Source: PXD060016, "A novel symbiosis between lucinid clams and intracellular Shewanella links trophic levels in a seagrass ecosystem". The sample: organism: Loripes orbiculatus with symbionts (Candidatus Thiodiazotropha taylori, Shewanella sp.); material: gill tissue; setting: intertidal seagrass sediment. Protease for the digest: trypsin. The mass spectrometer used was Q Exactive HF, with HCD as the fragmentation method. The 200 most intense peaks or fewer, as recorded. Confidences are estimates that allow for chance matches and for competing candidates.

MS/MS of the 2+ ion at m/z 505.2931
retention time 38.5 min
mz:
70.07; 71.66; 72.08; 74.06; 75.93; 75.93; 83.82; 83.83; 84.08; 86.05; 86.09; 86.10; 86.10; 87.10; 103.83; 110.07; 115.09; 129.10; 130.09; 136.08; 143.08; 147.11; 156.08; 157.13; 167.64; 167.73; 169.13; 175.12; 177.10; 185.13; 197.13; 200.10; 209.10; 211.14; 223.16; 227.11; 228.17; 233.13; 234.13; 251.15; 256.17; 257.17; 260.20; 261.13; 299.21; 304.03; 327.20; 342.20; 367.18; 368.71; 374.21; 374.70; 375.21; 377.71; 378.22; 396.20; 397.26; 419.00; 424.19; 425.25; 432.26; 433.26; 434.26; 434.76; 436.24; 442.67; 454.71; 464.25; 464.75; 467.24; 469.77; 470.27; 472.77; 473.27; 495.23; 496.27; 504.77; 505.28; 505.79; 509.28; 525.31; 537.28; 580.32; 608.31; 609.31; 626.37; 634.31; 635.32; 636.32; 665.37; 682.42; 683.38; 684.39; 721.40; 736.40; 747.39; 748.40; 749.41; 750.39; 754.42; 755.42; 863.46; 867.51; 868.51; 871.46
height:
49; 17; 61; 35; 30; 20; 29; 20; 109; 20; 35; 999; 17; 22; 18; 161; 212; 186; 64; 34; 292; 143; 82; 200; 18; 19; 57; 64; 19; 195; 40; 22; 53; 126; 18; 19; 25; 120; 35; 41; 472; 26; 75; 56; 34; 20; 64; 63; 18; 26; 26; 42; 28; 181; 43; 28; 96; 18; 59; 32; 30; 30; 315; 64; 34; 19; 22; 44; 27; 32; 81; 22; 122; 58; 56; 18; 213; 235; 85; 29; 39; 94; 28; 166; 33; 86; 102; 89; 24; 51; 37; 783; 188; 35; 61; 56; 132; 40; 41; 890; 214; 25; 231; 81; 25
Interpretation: AALAGTQHIK
Probability correct: 99%
Chemical formula: C44H76N14O13 | Calculated mass: 1008.5716 Da | Matched intensity: 69% | Cleavages seen: 9 of 9 | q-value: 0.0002
Assigned peaks: imm T 74.06, imm K-NH3 84.08, imm L/I 86.10, imm L/I iso1 87.10, imm H 110.07, a2 115.09, y1-H2O 129.10, y1-NH3 130.09, b2 143.08, y1 147.11, internal AL-CO 157.13, internal AL 185.13, internal HI-CO 223.16, a3 228.17, internal HI 251.15, b3 256.17, b3 iso1 257.17, y2 260.20, a4 299.21, b4 327.20, y6++ 342.20, y7-H2O++ 368.71, y7++ 377.71, y7++ iso1 378.22, y3 397.26, internal GTQH 424.19, y8-H2O++ 425.25, y8++ 434.26, y8++ iso1 434.76, y9++ 469.77, y9++ iso1 470.27, y4 525.31, y5 626.37, y6-H2O 665.37, y6 683.38, y6 iso1 684.39, y7-H2O 736.40, b8 750.39, y7 754.42, y7 iso1 755.42, y8 867.51, y8 iso1 868.51